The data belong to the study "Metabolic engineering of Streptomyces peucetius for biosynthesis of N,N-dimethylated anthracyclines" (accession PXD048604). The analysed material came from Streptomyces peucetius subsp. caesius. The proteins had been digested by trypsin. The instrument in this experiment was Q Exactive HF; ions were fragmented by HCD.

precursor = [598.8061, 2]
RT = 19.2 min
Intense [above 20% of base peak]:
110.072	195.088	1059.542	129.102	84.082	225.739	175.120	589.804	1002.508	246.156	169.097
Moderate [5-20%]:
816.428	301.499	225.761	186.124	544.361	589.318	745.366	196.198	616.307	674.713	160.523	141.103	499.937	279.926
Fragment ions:
m/z 110.072: imm. H
m/z 175.120: y1
m/z 195.088: b2
m/z 589.804: p-18^2+
m/z 816.428: y8
m/z 1002.508: y10
m/z 1059.542: y11
Peptide matches:
1. HGSVAETPGVSR, fairly confident, 90%
Modified residues: none | Molecular formula: C49H81N17O18 | Theoretical neutral mass: 1195.5945 Da | Precursor error: +2.6 ppm | Matched intensity: 49% | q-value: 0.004